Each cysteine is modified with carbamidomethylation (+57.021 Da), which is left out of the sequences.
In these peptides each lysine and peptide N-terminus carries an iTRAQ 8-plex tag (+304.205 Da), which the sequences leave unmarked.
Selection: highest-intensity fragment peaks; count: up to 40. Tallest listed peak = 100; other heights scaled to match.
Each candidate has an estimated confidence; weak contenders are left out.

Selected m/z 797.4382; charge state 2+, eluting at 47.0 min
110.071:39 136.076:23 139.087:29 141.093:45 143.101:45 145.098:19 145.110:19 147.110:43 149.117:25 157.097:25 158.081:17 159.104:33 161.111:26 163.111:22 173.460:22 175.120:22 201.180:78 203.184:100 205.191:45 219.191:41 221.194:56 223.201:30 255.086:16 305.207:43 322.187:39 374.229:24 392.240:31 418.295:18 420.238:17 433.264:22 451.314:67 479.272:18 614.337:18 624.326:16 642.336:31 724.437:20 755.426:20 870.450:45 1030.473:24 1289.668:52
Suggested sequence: SSYLDCIK, high, 99%
Mods: only the fixed ones
Elemental formula: C56[13C]14H116N16[15N]2O21S
Monoisotopic mass: 1592.8694 Da
Precursor mass error: -4.7 ppm
Cleavages seen: 7 of 7
Precursor neutral mass: 1592.862 Da
Order taken from the database: none
Marked peaks: 136.076 is Y immonium, 392.240 is b1+, 420.238 is y4++, 451.314 is y1+, 479.272 is b2+, 614.337 is a3+, 624.326 is b3-H2O+, 642.336 is b3+, 724.437 is y3+, 755.426 is b4+, 870.450 is b5+, 1030.473 is b6+

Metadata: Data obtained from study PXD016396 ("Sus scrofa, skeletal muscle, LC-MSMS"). The sample was obtained from Sus scrofa domesticus. The sample: run type: fraction series; strain: Duroc x Landrace x Large White crossbred; material: longissimus dorsi skeletal muscle; multiplexed diets: control (1.31% lysine), lysine deficiency (0.83% lysine), lysine rescue, pooled reference; fraction: 14. The protease here was trypsin. These are HCD spectra acquired on Orbitrap Fusion.